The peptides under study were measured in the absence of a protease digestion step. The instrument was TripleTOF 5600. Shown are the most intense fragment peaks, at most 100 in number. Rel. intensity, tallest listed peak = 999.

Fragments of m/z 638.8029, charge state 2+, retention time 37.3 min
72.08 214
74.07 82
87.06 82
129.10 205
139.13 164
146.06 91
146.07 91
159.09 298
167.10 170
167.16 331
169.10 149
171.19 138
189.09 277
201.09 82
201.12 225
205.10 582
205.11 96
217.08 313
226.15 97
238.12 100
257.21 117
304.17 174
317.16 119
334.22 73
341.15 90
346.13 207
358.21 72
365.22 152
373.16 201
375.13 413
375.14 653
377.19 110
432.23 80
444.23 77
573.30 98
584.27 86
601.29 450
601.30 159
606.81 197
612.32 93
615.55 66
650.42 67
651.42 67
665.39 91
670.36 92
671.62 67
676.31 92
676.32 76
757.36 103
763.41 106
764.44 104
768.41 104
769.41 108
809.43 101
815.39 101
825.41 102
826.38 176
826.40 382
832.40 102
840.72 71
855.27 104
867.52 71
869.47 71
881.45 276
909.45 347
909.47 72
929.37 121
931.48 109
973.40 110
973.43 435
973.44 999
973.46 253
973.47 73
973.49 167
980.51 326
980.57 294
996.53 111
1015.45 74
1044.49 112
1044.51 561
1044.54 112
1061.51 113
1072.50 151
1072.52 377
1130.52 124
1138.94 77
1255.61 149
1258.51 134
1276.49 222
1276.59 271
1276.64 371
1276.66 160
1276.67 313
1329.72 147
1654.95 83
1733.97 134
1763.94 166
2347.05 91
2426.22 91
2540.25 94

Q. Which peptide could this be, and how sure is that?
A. SEEVRPAGM[Oxidation]VW (prob. 99%)

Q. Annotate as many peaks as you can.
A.
159.09	imm(W)
189.09	a2
205.10	y1
217.08	b2
304.17	y2
346.13	b3
584.27	b5-NH3
601.29	b5
676.31	y6
815.39	y7-NH3
826.40	b8
832.40	y7
931.48	y8
973.44	b9
996.53	y9-CH4SO
1044.51	a10
1072.50	b10
1276.59	precursor

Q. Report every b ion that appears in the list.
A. b2, b3, b5, b8, b9 and b10.

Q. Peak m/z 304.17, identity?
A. The peak at m/z 304.17 is the ion y2, which here means the last 2 residues (VW), charge 1+.

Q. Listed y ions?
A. y1, y2, y6, y7 and y8.